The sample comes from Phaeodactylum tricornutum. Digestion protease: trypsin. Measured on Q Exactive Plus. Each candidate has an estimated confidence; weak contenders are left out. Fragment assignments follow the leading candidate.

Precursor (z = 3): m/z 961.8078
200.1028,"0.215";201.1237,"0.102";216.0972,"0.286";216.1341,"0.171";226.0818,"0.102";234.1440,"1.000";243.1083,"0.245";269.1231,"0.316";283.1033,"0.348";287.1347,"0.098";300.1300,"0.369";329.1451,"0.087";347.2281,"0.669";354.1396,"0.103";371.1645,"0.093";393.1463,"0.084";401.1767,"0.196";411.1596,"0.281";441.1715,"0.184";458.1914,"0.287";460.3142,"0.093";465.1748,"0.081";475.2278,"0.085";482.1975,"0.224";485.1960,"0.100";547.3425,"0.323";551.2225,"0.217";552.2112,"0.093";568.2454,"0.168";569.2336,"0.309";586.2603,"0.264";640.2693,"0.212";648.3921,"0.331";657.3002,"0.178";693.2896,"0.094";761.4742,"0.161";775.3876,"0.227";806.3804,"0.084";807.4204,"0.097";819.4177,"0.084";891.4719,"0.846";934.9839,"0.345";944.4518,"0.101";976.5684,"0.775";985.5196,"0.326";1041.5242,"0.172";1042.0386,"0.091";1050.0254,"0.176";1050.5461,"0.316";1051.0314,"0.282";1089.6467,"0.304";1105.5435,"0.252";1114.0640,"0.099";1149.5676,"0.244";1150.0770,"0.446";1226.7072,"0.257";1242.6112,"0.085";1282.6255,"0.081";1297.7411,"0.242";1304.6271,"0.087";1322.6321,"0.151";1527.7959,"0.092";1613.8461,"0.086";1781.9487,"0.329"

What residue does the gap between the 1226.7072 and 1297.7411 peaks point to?
The gap is 71.0339, which matches alanine (A), residue mass 71.0371.

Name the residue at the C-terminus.
K, that is, lysine.

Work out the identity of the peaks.
  200.1028 int QA
  201.1237 int IS
  216.0972 int SQ
  216.1341 y2-H2O
  234.1440 y2
  243.1083 int QN
  269.1231 b3-H2O
  287.1347 b3
  300.1300 int QNG
  329.1451 int AQE
  347.2281 y3
  371.1645 int NGQA
  401.1767 b4
  441.1715 b5-NH3
  458.1914 b5
  460.3142 y4
  485.1960 int PASND
  547.3425 y5
  568.2454 b6-H2O
  569.2336 b6-NH3
  586.2603 b6
  640.2693 b7-NH3
  648.3921 y6
  657.3002 b7
  761.4742 y7
  807.4204 y15++
  891.4719 y17++
  934.9839 y18++
  976.5684 y9
  985.5196 y19++
  1041.5242 y20-NH3++
  1050.0254 y20++
  1089.6467 y10
  1105.5435 y21-NH3++
  1114.0640 y21++
  1149.5676 y22++
  1150.0770 y22++ 13C
  1226.7072 y11
  1297.7411 y12
  1613.8461 y15
  1781.9487 y17

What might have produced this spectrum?
ASQNGQAQETSPASNDAHISQLTSIISK
Certainty: very strong
Other contenders: nothing close

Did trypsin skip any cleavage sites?
No site was missed.

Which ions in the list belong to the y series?
y2, y3, y4, y5, y6, y7, y9, y10, y11, y12, y15, y17, y18, y19, y20, y21 and y22.

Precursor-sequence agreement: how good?
The mass error is +0.3 ppm, as the calculated m/z is 961.8075.

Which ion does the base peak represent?
m/z 234.1440 is identified as y2, representing the last 2 residues (SK), charge 1+.